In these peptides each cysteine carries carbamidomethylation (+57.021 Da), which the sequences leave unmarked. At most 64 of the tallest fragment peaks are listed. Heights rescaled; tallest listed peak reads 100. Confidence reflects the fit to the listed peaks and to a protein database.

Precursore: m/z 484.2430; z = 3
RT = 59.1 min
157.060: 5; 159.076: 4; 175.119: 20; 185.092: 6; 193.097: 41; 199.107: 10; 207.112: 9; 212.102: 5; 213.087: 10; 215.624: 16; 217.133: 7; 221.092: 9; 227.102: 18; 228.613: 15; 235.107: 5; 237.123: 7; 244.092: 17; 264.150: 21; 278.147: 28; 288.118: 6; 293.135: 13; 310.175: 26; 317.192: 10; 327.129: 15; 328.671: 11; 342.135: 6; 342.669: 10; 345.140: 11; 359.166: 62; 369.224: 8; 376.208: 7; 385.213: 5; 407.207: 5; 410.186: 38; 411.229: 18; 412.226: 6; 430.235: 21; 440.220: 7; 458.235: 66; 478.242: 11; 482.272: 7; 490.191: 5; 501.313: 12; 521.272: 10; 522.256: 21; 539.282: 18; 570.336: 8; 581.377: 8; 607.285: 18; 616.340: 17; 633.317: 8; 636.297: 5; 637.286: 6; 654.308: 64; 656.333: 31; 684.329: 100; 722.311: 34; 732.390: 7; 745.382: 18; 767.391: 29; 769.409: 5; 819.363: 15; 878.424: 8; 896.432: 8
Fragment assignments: 684.329 [b6] | 458.235 [b4] | 654.308 [y5] | 359.166 [b3] | 656.333 [a6] | 767.391 [y6] | 278.147 [b5²⁺] | 310.175 [y2] | 522.256 [y4-NH3] | 539.282 [y4] | 227.102 [PE internal] | 244.092 [DQ internal] | 327.129 [DQT-H2O internal] | 345.140 [DQT internal] | 478.242 [p-H2O³⁺] | 521.272 [y4-H2O] | 342.669 [b6²⁺] | 199.107 [PE-CO internal] | 878.424 [y7-H2O] | 896.432 [y7] | 440.220 [b4-H2O] | 482.272 [RVPE internal] | 637.286 [y5-NH3] | 636.297 [y5-H2O]
Possible identities:
1. SDRVPEIDQTYK - 0.99
Modified residues: none; Chemical formula: C62H99N17O23; Calculated monoisotopic mass: 1449.7100 Da; Matched intensity: 55%; Bond coverage: 7 of 11
Likely co-fragmented peptide: FPDEATMR [z=2] - 175.119 [y1] | 407.207 [y3] | 607.285 [y5] | 722.311 [y6] | 819.363 [y7]

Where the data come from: Species listed for the study: Alteromonas macleodii and Ruegeria pomeroyi DSS-3. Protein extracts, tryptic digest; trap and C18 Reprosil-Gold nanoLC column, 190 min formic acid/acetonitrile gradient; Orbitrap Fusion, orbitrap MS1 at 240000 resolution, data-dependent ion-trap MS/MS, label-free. Recorded for this sample: strain: DSS-3; material: cells; medium: acetate. The protease used was trypsin. The instrument in this experiment was Orbitrap Fusion.